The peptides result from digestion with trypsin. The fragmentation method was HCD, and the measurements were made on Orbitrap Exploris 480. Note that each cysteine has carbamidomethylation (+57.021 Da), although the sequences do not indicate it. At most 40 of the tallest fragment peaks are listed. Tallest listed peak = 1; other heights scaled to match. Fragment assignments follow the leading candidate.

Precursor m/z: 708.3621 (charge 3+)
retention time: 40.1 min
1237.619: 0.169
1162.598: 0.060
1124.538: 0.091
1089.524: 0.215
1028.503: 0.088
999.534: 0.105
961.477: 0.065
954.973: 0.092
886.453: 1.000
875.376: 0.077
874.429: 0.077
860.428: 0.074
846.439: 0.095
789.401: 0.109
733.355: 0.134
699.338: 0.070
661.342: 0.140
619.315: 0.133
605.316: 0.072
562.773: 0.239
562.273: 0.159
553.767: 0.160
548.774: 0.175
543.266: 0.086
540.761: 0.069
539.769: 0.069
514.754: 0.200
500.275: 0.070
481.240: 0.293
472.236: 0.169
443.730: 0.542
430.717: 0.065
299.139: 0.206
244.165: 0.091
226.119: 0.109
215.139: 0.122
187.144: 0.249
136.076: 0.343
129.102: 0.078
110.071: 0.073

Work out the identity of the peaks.
ion	m/z
y(4)	562.27
y(5) +V	661.34
y(6) +Q	789.40
y(7) +P	886.45
y(7) 2+	443.73
y(8) +L	999.53
y(8) 2+	500.28
y(9) +Y	1162.60
y(15) 2+	954.97
b(2) +TL	215.14
b(4) +EH	481.24
b(7) +LEH	860.43
b(7) 2+	430.72
b(8) +T	961.48
b(9) +Y	1124.54
b(9) 2+	562.77
b(10) +L	1237.62
b(10) 2+	619.32
b(8)-H2O 2+	472.24
b(9)-H2O 2+	553.77
a(2)	187.14
int. PQ	226.12
imm H	110.07
imm Y	136.08

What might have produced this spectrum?
TLEHLEHTYLPQVSHYR
Probability: 0.99